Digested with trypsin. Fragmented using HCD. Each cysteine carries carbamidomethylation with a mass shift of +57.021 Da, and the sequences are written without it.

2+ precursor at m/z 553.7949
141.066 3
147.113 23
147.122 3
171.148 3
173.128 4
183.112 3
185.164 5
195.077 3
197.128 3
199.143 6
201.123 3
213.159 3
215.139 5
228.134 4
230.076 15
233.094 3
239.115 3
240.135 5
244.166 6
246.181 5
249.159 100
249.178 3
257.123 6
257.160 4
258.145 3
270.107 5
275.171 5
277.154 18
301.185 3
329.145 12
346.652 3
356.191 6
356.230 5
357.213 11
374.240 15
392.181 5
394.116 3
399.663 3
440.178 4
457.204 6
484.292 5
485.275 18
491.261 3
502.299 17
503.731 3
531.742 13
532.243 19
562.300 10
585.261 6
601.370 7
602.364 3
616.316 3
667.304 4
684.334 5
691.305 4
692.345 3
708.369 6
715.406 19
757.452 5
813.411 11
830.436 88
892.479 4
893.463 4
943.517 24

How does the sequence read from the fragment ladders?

The precursor's neutral mass is 1105.575 Da, given m/z 553.7949 and charge 2+.

y series, C-terminal end first, starting from the mass of water plus a proton (19.018):
y1 147.113: +128.095 = K
y2 246.181: +99.068 = V
y3 374.240: +128.059 = Q
y4 502.299: +128.059 = Q
y5 601.370: +99.071 = V
y6 715.406: +114.036 = N
y7 830.436: +115.030 = D
y8 943.517: +113.081 = L/I
Interval from the last y ion to the full peptide (MH+): 163.07 = Y

Here is the b series, read from the N-terminus and starting from a proton (1.007):
b2 277.154: +276.147 = a gap (could be L/I + Y, in either order)
b3 392.181: +115.027 = D

So the match is YLDNVQQVK, and its mass works out to 1105.577 Da. The steps do not tell L from I, so the letters chosen there are not shown by the ladders.

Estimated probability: 99%
Assigned peaks: 249.16 is a(2), 830.44 is y(7), 943.52 is y(8), 147.11 is y(1), 715.41 is y(6), 485.28 is y(4)-NH3, 277.15 is b(2), 502.30 is y(4), 374.24 is y(3), 230.08 is internal-DN, 329.15 is internal-DNV, 813.41 is y(7)-NH3, 357.21 is y(3)-NH3, 601.37 is y(5), 257.12 is internal-QQ, 457.20 is internal-DNVQ, 356.19 is internal-VQQ, 356.23 is y(3)-H2O, 246.18 is y(2), 392.18 is b(3), 228.13 is internal-VQ, 301.19 is y(5)²⁺